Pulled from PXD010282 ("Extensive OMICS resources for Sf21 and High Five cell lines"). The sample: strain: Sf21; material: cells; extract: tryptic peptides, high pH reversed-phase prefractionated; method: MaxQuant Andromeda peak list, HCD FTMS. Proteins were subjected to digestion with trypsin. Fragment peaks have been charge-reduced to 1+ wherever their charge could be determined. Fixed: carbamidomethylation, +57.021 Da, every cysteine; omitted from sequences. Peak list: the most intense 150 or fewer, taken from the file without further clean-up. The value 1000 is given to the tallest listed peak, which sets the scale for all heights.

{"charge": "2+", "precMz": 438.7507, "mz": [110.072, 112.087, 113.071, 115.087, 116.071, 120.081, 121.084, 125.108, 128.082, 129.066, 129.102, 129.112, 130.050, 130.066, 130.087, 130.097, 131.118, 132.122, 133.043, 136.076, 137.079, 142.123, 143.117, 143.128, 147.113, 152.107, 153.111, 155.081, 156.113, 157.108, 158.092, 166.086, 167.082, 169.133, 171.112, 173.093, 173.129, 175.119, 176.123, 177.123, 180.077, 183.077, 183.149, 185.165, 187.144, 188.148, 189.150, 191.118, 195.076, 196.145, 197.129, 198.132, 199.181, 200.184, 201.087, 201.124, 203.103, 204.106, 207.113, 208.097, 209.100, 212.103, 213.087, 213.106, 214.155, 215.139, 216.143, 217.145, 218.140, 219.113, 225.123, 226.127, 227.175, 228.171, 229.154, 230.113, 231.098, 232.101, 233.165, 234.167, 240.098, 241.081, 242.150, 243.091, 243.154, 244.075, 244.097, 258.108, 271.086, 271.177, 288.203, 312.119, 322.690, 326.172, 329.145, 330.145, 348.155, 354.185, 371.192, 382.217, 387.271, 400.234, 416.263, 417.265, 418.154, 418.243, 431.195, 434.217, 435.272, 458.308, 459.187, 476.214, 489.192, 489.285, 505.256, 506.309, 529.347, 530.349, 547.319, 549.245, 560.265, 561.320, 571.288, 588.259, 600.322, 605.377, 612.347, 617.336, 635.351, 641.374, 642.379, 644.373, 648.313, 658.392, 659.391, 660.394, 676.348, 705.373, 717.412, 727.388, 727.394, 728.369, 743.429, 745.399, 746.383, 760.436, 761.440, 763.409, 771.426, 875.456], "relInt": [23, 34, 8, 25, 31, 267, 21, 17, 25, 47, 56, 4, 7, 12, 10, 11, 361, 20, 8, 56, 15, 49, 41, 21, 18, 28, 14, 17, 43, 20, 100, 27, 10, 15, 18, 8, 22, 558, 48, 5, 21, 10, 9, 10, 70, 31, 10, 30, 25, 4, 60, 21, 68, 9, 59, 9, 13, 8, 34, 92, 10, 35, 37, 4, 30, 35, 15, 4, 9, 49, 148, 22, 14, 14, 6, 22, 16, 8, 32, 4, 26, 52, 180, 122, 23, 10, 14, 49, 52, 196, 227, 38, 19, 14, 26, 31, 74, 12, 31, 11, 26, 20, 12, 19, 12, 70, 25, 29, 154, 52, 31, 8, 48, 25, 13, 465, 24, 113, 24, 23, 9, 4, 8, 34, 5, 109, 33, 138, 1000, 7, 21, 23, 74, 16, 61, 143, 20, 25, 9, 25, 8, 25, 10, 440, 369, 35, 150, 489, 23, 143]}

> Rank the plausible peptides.
IQEAFLR, very high

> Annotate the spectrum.
112.087 (R-NH3 immonium), 120.081 (F immonium), 121.084 (F immonium 13C), 129.112 (R immonium), 157.108 (y1-H2O+), 158.092 (y1-NH3+), 173.093 (internal EA-CO), 175.119 (y1+), 176.123 (y1+ 13C), 183.077 (internal EA-H2O), 191.118 (internal AF-CO), 201.087 (internal EA), 214.155 (a2+), 219.113 (internal AF), 225.123 (b2-NH3+), 226.127 (b2-NH3+ 13C), 230.113 (internal QE-CO), 240.098 (internal QE-H2O), 242.150 (b2+), 243.154 (b2+ 13C), 258.108 (internal QE), 271.177 (y2-NH3+), 288.203 (y2+), 329.145 (internal QEA), 330.145 (internal EAF-H2O), 348.155 (internal EAF), 371.192 (b3+), 418.243 (y3-NH3+), 435.272 (y3+), 476.214 (internal QEAF), 489.285 (y4-NH3+), 506.309 (y4+), 571.288 (b5-H2O+), 617.336 (y5-H2O+), 635.351 (y5+), 745.399 (y6-H2O+), 746.383 (y6-NH3+), 763.409 (y6+)

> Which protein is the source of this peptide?
DENN domain-containing protein Crag isoform X1 (LOC118274167, A0A9R0DBY9, Spodoptera frugiperda), residues 558 to 564 (not unique: other genes encoding it, 1).

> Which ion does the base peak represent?
The signal at m/z 635.351 corresponds to y5+, namely the last 5 residues (EAFLR), charge 1+.